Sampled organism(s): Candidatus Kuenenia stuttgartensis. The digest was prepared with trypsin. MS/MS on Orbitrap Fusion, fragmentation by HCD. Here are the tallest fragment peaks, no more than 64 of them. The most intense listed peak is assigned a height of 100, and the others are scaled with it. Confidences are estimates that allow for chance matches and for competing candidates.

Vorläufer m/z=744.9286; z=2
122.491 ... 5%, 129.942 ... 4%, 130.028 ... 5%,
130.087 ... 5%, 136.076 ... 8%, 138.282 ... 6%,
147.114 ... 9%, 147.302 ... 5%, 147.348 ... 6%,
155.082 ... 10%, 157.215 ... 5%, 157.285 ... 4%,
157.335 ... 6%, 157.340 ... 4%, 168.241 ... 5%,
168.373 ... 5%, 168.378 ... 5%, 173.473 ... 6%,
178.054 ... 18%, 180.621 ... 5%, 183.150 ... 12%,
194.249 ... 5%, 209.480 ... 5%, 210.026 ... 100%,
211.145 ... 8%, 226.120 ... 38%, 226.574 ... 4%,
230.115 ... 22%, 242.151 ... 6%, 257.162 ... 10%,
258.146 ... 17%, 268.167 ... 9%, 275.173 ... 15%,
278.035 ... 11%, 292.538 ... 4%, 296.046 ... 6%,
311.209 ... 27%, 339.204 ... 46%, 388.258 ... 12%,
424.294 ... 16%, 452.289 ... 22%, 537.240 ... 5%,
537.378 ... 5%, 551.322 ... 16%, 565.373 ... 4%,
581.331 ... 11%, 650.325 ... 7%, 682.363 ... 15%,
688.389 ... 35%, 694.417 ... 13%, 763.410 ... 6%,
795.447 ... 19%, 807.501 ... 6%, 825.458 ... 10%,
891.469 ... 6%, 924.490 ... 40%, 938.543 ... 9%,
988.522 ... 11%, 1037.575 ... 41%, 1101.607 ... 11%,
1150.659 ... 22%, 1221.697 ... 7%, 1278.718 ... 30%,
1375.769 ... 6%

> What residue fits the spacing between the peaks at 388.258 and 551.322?
Observed 163.064, residue mass 163.063, matched to tyrosine (Y).

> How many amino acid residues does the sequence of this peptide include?
13 residues in total.

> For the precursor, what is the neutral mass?
M = (m/z − 1.00728) × 2 = 1487.843 Da.

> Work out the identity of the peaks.
147.114 y1 +K
275.173 y2 +Q
388.258 y3 +I
551.322 y4 +Y
682.363 y5 +M
795.447 y6 +L
924.490 y7 +E
1037.575 y8 +I
1150.659 y9 +L
1221.697 y10 +A
1278.718 y11 +G
1375.769 y12 +P
688.389 y12(2+)
211.145 b2 +LP
268.167 b3 +G
339.204 b4 +A
452.289 b5 +L
565.373 b6 +I
694.417 b7 +E
807.501 b8 +L
938.543 b9 +M
1101.607 b10 +Y
130.087 y1-NH3
257.162 y2-H2O
258.146 y2-NH3
183.150 a2
311.209 a4
424.294 a5
537.378 a6
155.082 int PG
226.120 int PGA
242.151 int IQ
537.240 int ELMY
581.331 int PGALIE
136.076 Y immonium

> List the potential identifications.
LPGALIELMYIQK
Match confidence: 99%

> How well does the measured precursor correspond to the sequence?
+0.3 ppm, based on a calculated m/z of 744.9284.

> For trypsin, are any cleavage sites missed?
There are none.

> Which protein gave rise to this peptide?
Putative outer membrane protein (OMP) (KSMBR1_1628, Q1PZX1, Kuenenia stuttgartiensis), residues 314 to 326 (shared; other genes: 1).

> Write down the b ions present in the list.
b2, b3, b4, b5, b6, b7, b8, b9 and b10.